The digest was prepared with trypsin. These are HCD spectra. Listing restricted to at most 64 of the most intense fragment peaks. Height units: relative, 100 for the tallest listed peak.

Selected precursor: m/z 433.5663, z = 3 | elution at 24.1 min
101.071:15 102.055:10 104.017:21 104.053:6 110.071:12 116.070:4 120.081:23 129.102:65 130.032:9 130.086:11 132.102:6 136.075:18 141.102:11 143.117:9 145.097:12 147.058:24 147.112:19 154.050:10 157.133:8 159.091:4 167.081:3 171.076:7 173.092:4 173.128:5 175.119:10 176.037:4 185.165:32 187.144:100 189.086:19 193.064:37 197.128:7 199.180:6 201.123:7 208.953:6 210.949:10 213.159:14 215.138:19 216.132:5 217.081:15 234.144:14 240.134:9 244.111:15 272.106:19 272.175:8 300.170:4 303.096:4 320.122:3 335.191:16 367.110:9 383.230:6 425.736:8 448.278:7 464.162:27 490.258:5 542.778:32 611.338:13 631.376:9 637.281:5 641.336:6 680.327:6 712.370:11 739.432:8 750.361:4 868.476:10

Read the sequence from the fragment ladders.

Precursor at m/z 433.5663 and 3+, hence neutral mass 1297.677 Da.

y-ion series, C-terminus onward, starting at 19.018 (water plus a proton):
y1 147.112: +128.094 = K
y2 234.144: +87.032 = S
y3 335.191: +101.047 = T
y4 448.278: +113.087 = L/I
y5 611.338: +163.060 = Y
y6 739.432: +128.094 = K
y7 868.476: +129.044 = E
From the end of the y ladder to the whole peptide (MH+): 430.21 = a gap (residues unknown)

So far the sequence reads [430.21]EKYLTSK, with masses in place of the unread parts. Mass does not tell L from I, so L stands for either.

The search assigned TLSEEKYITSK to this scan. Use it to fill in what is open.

Gap 430.21 -> TLSE (430.206)
The whole peptide comes to 1297.677 Da, against 1297.677 measured.

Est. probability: 99%
Fragment ions: 102.055 E immonium, 129.102 y1-H2O, 130.086 y1-NH3, 136.075 Y immonium, 147.112 y1, 187.144 a2, 197.128 b2-H2O, 215.138 b2, 216.132 y2-H2O, 234.144 y2, 335.191 y3, 425.736 y7-H2O++, 448.278 y4, 490.258 y8-H2O++, 542.778 y9++, 611.338 y5, 739.432 y6, 868.476 y7